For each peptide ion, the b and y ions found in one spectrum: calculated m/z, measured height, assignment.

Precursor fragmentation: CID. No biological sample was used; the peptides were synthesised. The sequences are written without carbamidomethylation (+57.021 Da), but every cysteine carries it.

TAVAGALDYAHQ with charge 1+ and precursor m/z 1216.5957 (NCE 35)
471.256 1 b6
518.236 11 y4
584.340 4 b7
633.263 10 y5
699.367 9 b8
746.347 7 y6
817.384 6 y7
862.430 16 b9
874.405 16 y8
933.468 22 b10
945.442 20 y9
1044.511 12 y10
1070.526 100 b11
1115.548 1 y11

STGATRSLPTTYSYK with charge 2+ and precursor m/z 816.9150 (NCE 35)
310.176 15 y2
317.146 1 b4
397.208 23 y3
436.235 2 b9^2+
486.755 1 y8^2+
537.283 4 b11^2+
560.271 17 y4
574.294 10 b6
618.815 3 b12^2+
658.846 4 y11^2+
661.319 22 y5
662.331 8 b13^2+
694.364 4 y12^2+
722.875 17 y13^2+
743.862 6 b14^2+
762.367 10 y6
773.399 6 y14^2+
774.410 100 b8
859.420 72 y7
871.463 7 b9
972.504 23 y8
1059.536 18 y9
1073.559 28 b11
1215.637 1 y10
1236.622 47 b12
1316.684 3 y11
1323.654 52 b13
1444.743 2 y13
1486.717 38 b14

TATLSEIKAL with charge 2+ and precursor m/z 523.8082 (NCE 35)
173.092 15 b2
203.139 26 y2
274.140 15 b3
330.700 6 y6^2+
331.234 32 y3
387.224 18 b4
422.742 12 b8^2+
437.766 29 y8^2+
444.318 38 y4
458.261 44 b9^2+
473.284 6 y9^2+
474.256 21 b5
573.361 26 y5
603.298 12 b6
660.393 100 y6
716.383 38 b7
773.477 32 y7
844.477 50 b8
874.524 68 y8
915.515 65 b9

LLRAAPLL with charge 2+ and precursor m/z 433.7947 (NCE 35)
132.102 14 y1
227.175 3 b2
245.186 9 y2
311.705 31 b6^2+
320.711 2 y6^2+
342.239 55 y3
368.247 100 b7^2+
377.253 7 y7^2+
383.277 3 b3
413.276 2 y4
454.314 2 b4
484.313 1 y5
525.351 65 b5
622.404 11 b6
640.414 8 y6
735.488 93 b7
753.498 2 y7

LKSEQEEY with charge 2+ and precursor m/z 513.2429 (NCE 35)
182.081 42 y1
242.186 31 b2
293.663 2 b5^2+
311.124 6 y2
329.218 1 b3
358.185 1 b6^2+
422.706 24 b7^2+
440.166 11 y3
458.261 10 b4
568.225 11 y4
586.320 23 b5
697.268 3 y5
715.362 26 b6
784.300 49 y6
844.405 100 b7
912.395 3 y7

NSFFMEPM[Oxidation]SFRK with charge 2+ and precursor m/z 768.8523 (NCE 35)
303.214 8 y2
349.151 36 b3
391.205 4 y6^2+
450.282 4 y3
496.219 16 b4
521.246 7 y8^2+
537.314 9 y4
594.781 11 y9^2+
627.260 9 b5
668.315 50 y10^2+
684.350 9 y5
695.800 10 b11^2+
711.831 28 y11^2+
756.302 14 b6
781.403 100 y6
910.445 46 y7
1000.390 2 b8
1041.486 56 y8
1188.554 44 y9
1234.491 2 b10
1335.622 6 y10
1390.592 3 b11

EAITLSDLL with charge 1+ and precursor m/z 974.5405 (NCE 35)
314.171 3 b3
415.219 8 b4
528.303 20 b5
560.329 8 y5
615.335 7 b6
661.377 30 y6
730.362 67 b7
774.461 7 y7
843.446 100 b8

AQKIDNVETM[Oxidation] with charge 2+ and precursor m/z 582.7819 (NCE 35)
166.053 5 y1
200.103 5 b2
267.101 48 y2
328.198 12 b3
385.214 5 b7^2+
396.144 45 y3
441.282 25 b4
449.735 2 b8^2+
483.234 18 y8^2+
495.212 48 y4
500.259 10 b9^2+
547.263 10 y9^2+
556.309 52 b5
609.255 22 y5
670.352 27 b6
724.282 22 y6
769.420 100 b7
837.366 80 y7
898.463 62 b8
965.461 32 y8
999.511 38 b9